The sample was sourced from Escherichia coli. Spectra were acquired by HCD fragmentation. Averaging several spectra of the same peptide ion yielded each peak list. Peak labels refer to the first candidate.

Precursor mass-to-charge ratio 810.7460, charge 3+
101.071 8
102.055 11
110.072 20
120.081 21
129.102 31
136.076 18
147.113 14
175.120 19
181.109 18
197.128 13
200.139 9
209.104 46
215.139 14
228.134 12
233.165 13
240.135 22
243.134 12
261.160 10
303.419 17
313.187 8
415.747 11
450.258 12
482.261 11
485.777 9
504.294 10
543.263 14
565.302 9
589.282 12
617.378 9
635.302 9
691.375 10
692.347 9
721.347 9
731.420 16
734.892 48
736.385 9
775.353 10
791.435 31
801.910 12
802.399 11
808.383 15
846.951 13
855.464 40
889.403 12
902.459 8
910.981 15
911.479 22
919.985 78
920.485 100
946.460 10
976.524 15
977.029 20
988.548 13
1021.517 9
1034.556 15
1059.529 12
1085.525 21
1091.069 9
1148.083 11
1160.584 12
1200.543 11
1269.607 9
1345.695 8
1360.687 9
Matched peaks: 209.104 = b2, 129.102 = y1-H2O, 1085.525 = y9, 110.072 = imm H, 181.109 = a2, 731.420 = b7, 147.113 = y1, 543.263 = y9^2, 988.548 = b10, 889.403 = y7, 450.258 = b9-H2O^2, 589.282 = y5, 1200.543 = y10, 415.747 = b8^2, 102.055 = imm E, 775.353 = y6, 504.294 = b5, 485.777 = b10-H2O^2, 1021.517 = y9-CH4SO, 617.378 = b6, 1345.695 = b13
Call: HAPVVLNVSALEDPVNWSAM[Oxidation]HK, high
Matched intensity: 29%; Protein's organism: Escherichia coli; Order not fixed by the main ion series: H1-A2, P3-V5, S9-A10, L11-E12, P14-V15, S18-H21